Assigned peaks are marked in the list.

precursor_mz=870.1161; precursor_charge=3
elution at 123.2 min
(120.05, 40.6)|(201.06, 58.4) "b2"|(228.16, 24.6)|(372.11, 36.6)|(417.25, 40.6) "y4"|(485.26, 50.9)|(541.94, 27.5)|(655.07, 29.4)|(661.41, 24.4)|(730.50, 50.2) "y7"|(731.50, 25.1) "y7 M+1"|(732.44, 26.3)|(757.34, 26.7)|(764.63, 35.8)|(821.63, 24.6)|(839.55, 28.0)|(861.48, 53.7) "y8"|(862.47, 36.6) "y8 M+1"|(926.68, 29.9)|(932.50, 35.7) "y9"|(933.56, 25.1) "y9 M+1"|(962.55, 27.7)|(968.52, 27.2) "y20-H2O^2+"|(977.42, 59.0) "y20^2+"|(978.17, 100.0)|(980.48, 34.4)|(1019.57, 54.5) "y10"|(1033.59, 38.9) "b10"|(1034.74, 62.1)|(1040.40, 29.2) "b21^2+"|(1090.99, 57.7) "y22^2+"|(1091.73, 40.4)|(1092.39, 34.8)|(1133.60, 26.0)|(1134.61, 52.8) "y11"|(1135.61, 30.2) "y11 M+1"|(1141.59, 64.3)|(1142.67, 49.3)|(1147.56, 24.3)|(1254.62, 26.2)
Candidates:
1) AEVQNLGGELVVSGVDSAMSLIQAAK, carrying a sodium ion in place of a proton (+21.982 Da) at an undetermined site (possible)

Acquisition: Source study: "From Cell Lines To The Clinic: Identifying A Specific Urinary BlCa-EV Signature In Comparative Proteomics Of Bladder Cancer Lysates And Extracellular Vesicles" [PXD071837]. The sample under study is from Homo sapiens. Digestion of the proteins employed trypsin. Spectra were recorded on Orbitrap Eclipse using HCD fragmentation. Fragments were measured at unit resolution, so match them within 0.5 m/z.